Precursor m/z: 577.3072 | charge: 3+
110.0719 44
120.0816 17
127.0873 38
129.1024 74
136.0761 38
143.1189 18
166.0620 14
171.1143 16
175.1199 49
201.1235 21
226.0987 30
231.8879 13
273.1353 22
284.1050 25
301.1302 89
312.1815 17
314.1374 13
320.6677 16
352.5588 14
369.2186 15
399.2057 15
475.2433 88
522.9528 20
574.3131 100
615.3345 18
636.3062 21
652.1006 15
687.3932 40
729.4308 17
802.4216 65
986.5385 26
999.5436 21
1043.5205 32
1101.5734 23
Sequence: YHTVKDALDIVYHR
Conf.: confident
Mods: none
Matched intensity: 65%
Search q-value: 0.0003
Ions assigned:
mz,ion
574.31,y4
301.13,b2
475.24,y3
802.42,y6
175.12,y1
110.07,immonium H
687.39,y5
136.08,immonium Y
1043.52,b9
986.54,y8
1101.57,y9
273.14,a2
201.12,internal-TV
522.95,y13+++
615.33,y10++
312.18,y2
399.21,b7-H2O++

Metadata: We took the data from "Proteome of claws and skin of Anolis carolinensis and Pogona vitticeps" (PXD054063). Organisms in this study: Anolis carolinensis and Pogona vitticeps. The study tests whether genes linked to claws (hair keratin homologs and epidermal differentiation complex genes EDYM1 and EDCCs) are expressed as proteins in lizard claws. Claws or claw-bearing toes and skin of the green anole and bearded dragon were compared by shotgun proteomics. The sample: material: back skin. Digestion enzyme: trypsin. The fragmentation method was HCD, and the measurements were made on Orbitrap Exploris 480.